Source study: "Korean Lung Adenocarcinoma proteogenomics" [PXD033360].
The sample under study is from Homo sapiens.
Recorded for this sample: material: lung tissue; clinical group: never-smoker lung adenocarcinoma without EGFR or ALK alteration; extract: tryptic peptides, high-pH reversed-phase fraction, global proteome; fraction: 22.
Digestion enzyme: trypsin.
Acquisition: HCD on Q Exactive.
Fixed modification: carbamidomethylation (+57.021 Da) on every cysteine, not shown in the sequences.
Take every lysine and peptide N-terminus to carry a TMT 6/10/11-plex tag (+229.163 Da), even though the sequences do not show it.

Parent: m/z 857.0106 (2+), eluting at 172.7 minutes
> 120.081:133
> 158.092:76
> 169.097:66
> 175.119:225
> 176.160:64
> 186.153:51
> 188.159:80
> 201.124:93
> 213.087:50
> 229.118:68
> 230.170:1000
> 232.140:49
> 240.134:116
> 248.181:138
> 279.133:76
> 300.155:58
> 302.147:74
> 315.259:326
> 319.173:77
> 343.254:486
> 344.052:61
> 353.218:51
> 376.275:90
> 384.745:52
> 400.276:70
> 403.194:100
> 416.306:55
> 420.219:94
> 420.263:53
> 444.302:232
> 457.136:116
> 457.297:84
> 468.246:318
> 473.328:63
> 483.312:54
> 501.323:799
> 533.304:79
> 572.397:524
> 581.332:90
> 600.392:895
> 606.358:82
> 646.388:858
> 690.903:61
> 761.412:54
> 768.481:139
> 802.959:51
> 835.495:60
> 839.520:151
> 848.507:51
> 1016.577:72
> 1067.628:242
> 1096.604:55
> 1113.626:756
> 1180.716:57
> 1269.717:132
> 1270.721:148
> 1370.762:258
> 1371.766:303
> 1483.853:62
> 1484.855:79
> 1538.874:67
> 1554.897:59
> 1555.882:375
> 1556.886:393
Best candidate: LTGVPAALDLITSGR, 0.99
Mods: only the fixed ones
Chemical formula: C73[13C]4H134N19[15N]O23
Precursor error: +1.8 ppm
Cleavages seen: 14 of 14
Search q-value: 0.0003
Organism: Homo sapiens
Residues whose order the peaks leave open: none
Identified fragments:
175.119,y1
232.140,y2
319.173,y3
420.219,y4
533.304,y5
646.388,y6
761.412,y7
1016.577,y10
1113.626,y11
1269.717,y13
1370.762,y14
343.254,b1
444.302,b2
501.323,b3
600.392,b4
768.481,b6
839.520,b7
1067.628,b9
1180.716,b10
158.092,y1-NH3
302.147,y3-NH3
403.194,y4-NH3
1096.604,y11-NH3
483.312,b3-H2O
315.259,a1
416.306,a2
473.328,a3
572.397,a4
169.097,internal PA
201.124,internal LD-CO
229.118,internal LD
240.134,internal PAA
300.155,internal ALD
353.218,internal PAAL
468.246,internal PAALD
581.332,internal PAALDL
230.170,intact tag
1270.721,y13 isotope
1371.766,y14 isotope